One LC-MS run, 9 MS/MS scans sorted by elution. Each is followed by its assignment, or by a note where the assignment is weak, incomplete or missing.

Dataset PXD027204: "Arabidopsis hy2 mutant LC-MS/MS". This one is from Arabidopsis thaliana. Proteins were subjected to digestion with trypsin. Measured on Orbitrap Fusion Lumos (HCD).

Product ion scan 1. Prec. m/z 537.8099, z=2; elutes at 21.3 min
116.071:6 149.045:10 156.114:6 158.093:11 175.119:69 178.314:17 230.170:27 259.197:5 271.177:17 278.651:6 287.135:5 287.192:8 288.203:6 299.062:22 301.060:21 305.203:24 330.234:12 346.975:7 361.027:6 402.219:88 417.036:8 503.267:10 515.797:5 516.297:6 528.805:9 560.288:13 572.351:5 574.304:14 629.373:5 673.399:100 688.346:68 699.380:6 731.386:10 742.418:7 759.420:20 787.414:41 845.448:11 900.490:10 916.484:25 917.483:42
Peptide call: [TMT6plex]-GN[Deamidated]TANVIR
Chance of being right: 99%
Ion assignments:
158.093,y1-NH3
175.119,y1
230.170,tag ion
259.197,a1
271.177,y2-NH3
287.135,int TAN
287.192,b1
288.203,y2
402.219,b2
503.267,b3
528.805,prec-H2O++
572.351,y5
574.304,b4
673.399,y6
688.346,b5
759.420,a6
787.414,b6

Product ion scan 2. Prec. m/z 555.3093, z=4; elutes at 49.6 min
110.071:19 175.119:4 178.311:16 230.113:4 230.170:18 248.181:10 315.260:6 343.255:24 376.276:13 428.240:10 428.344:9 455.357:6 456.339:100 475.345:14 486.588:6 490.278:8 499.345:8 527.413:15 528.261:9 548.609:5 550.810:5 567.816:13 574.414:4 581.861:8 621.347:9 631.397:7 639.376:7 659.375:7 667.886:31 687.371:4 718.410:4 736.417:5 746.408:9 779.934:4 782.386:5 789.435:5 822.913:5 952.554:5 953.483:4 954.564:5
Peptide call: [TMT6plex]-LGVC[Carbamidomethyl]SHGDVIYRPSAK[TMT6plex] isolated at M+1
Chance of being right: 90%
Ion assignments:
110.071,immonium H
230.170,tag ion
315.260,a1
343.255,b1
376.276,y1
499.345,b3
528.261,b8++
550.810,prec-NH3++++
581.861,y8++
631.397,y4
639.376,y9++
659.375,b4
667.886,y10++
718.410,a5
736.417,y11++
746.408,b5
779.934,y12++

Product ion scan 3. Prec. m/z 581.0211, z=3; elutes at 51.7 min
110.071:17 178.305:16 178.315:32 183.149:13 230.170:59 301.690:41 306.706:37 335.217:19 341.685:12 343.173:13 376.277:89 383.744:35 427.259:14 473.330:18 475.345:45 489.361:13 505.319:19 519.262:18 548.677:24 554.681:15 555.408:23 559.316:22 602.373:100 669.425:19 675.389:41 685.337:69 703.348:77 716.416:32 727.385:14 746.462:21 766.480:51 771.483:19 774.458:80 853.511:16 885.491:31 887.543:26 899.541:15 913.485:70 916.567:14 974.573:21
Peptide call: [TMT6plex]-STISGVISPGHVK[TMT6plex] isolated at M+1
Chance of being right: 99%
Ion assignments:
110.071,immonium H
230.170,tag ion
306.706,y3++
335.217,y4++
376.277,y1
383.744,y5++
427.259,y6++
475.345,y2
669.425,y4
675.389,b5
746.462,a6
766.480,y5
774.458,b6
853.511,y6
887.543,b7
974.573,b8

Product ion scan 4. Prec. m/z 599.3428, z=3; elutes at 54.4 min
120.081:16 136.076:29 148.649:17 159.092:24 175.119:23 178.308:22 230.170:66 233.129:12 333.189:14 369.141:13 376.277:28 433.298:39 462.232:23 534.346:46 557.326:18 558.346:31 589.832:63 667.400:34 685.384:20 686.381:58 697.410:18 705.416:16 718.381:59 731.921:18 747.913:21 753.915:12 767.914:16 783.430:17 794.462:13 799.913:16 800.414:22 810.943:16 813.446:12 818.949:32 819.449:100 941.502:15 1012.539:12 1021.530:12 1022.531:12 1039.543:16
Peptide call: [TMT6plex]-AGLSFVGK[TMT6plex]DETGR isolated at M+1
Chance of being right: 99%
Ion assignments:
120.081,immonium F
175.119,y1
230.170,tag ion
333.189,y3
462.232,y4
558.346,b4
667.400,b9++
705.416,b5
731.921,b10++
747.913,y12++

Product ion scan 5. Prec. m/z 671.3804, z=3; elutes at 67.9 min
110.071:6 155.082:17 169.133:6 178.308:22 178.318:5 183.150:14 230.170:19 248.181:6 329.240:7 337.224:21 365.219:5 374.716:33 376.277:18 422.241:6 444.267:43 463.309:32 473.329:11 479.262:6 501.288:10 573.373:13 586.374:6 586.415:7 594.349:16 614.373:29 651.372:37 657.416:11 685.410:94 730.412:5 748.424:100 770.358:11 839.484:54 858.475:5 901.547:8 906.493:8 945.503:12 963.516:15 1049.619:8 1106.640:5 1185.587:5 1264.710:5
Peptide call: [TMT6plex]-VN[Deamidated]GIAPGPIGGTPGMSK[TMT6plex]
Chance of being right: 99%
Ion assignments:
155.082,int PG
230.170,tag ion
329.240,b1
365.219,int PGPI
374.716,y5++
376.277,y1
422.241,int PGPIG
444.267,b2
463.309,y2
479.262,int PGPIGG
501.288,b3
586.374,a4
594.349,y3
614.373,b4
651.372,y4
657.416,a5
685.410,b5
730.412,y5-H2O
748.424,y5
839.484,b7
906.493,y7
945.503,y8-H2O
963.516,y8
1049.619,b9
1106.640,b10
1264.710,b12

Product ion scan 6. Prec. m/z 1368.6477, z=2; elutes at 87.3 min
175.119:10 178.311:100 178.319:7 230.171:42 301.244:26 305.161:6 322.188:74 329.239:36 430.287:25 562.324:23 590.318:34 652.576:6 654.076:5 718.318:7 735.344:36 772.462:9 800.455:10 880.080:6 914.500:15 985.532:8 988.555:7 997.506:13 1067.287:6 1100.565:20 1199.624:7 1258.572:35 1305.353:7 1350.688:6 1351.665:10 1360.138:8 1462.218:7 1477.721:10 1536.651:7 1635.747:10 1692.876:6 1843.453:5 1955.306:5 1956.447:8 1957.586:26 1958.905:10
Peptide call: [TMT6plex]-VTC[Carbamidomethyl]PLNADVYDSSTTFPSGGDFR isolated at M+1
Chance of being right: 99%
Ion assignments:
175.119,y1
230.171,tag ion
301.244,a1
305.161,y2-NH3
322.188,y2
329.239,b1
430.287,b2
562.324,a3
590.318,b3
718.318,y7-NH3
735.344,y7
772.462,a5
800.455,b5
914.500,b6
985.532,b7
1100.565,b8
1199.624,b9
1258.572,y12
1477.721,b11
1536.651,y14

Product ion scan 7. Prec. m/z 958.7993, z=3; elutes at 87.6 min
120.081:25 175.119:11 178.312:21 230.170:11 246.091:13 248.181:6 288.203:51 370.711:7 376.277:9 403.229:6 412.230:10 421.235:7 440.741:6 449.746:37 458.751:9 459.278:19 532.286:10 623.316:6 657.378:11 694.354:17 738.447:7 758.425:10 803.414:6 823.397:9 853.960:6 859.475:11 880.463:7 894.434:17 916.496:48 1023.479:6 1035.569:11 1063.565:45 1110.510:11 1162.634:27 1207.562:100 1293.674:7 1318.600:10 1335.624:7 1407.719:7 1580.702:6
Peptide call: [TMT6plex]-AGTPTTTGFVMNMQPSEAEAGYDLR isolated at M+1
Chance of being right: 99%
Ion assignments:
120.081,immonium F
175.119,y1
230.170,tag ion
246.091,int MN
288.203,y2
403.229,y3
459.278,b3
623.316,y5
657.378,b5
694.354,y6
758.425,b6
823.397,y7
859.475,b7
894.434,y8
916.496,b8
1023.479,y9
1035.569,a9
1063.565,b9
1110.510,y10
1162.634,b10
1207.562,y11
1293.674,b11
1318.600,y12-NH3
1335.624,y12
1407.719,b12
1580.702,y14

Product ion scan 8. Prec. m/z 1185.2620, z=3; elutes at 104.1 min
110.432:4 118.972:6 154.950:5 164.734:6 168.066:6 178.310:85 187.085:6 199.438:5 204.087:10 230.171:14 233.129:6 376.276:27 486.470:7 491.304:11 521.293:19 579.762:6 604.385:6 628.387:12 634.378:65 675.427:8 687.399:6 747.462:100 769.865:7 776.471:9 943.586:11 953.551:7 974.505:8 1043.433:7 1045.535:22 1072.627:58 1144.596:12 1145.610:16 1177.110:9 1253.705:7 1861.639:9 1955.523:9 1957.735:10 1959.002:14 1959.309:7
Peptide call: [TMT6plex]-VLGEGDSSAVQDEFLETEYYSNLTAIDK[TMT6plex] isolated at M+2
Chance of being right: 75%
Alternatives: [TMT6plex]-VLGEGDSSAVQ[Deamidated]DEFLETEYYSNLTAIDK[TMT6plex] isolated at M+1 (10%)
Ion assignments for the leading candidate:
230.171,tag ion
376.276,y1
491.304,y2
604.385,y3
628.387,b4
675.427,y4
776.471,y5
974.505,b8
1045.535,b9
1072.627,y8-H2O
1144.596,b10
1253.705,y9

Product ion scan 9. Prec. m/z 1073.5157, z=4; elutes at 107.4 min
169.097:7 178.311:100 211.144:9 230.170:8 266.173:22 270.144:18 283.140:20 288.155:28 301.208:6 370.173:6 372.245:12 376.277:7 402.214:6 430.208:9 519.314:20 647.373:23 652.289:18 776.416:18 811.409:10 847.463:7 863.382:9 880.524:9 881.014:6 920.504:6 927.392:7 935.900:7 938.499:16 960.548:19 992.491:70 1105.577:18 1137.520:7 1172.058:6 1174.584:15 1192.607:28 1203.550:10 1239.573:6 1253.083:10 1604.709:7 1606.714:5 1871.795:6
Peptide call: [TMT6plex]-AAFQETDISPANFVYPLFIHEGEEDTPIGAM[Oxidation]PGC[Carbamidomethyl]YR isolated at M+3
Chance of being right: 90%
Ion assignments:
230.170,tag ion
283.140,int PAN
301.208,b1
370.173,int SPAN
372.245,b2
430.208,int PANF
519.314,b3
647.373,b4
652.289,y5
776.416,b5
863.382,y8-CH4SO
927.392,y8
992.491,b7
1105.577,b8
1137.520,y10
1192.607,b9
1604.709,y15-CH4SO